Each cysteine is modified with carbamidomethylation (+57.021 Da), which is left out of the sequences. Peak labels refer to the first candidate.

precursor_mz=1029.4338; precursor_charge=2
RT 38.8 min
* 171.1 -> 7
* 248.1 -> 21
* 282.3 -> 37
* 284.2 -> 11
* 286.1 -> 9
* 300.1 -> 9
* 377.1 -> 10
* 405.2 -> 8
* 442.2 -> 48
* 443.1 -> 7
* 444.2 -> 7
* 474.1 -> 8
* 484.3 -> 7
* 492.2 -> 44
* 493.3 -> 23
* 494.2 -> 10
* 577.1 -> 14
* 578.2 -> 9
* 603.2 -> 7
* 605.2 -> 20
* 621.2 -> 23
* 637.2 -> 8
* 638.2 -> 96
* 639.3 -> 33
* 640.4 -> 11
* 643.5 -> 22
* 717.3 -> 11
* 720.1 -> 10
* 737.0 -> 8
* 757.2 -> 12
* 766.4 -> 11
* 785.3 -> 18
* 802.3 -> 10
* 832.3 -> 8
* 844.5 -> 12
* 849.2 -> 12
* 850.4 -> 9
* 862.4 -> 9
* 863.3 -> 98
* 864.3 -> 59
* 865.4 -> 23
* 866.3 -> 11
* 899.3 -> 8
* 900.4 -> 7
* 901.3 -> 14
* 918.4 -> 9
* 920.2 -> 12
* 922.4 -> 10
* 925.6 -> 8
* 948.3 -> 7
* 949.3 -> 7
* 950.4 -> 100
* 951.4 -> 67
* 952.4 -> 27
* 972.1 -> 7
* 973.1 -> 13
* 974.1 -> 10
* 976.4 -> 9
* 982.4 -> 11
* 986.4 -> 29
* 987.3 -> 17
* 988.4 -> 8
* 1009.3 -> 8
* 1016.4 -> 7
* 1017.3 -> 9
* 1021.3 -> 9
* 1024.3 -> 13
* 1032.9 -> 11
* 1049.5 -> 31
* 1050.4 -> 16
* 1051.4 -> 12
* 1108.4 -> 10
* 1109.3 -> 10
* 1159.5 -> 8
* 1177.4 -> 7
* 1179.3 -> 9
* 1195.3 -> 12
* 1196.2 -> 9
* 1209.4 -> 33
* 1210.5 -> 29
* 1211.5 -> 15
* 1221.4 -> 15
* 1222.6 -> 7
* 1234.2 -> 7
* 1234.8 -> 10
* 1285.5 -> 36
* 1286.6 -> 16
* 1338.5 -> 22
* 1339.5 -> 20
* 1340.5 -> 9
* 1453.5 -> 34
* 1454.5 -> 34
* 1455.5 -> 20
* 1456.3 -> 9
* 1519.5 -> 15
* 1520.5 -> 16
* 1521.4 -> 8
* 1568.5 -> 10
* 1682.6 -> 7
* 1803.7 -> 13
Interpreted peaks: {"y2+": 282.3, "y3+": 442.2, "y5+": 638.2, "y6+": 766.4, "y7+": 863.3, "y8+": 950.4, "y9+": 1049.5, "y10+": 1209.4, "y11+": 1338.5, "y12+": 1453.5, "b2+": 248.1, "b3+": 377.1, "b4+": 492.2, "b5+": 605.2, "b6+": 720.1, "b7+": 849.2, "b8+": 1009.3, "b9+": 1108.4, "b10+": 1195.3, "y5-NH3+": 621.2, "b4-H2O+": 474.1, "b10-H2O+": 1177.4, "a5+": 577.1, "y3+ M+1": 443.1, "y5+ M+1": 639.3, "y7+ M+1": 864.3, "y8+ M+1": 951.4, "y9+ M+1": 1050.4, "b10+ M+1": 1196.2, "y10+ M+1": 1210.5, "y11+ M+1": 1339.5, "y12+ M+1": 1454.5}
Ranking:
1. SCEDIDECVSPQPVCPR(+10) (confident)
Elemental formula: C75[13C]6H130N20[15N]4O32S3
Precursor mass error: +0.1 ppm
Intensity explained: 55%
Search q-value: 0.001
Precursor neutral mass: 2056.853 Da

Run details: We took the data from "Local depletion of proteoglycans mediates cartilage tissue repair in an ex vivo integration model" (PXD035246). Sample species: Sus scrofa domesticus. Experimental condition: material: articular cartilage explant; medium: SILAC DMEM with 10% dialyzed FBS, heavy arginine and lysine. The digest was prepared with trypsin. Data were collected with HCD fragmentation on Orbitrap Fusion Lumos. Fragment tolerance: 0.5 m/z.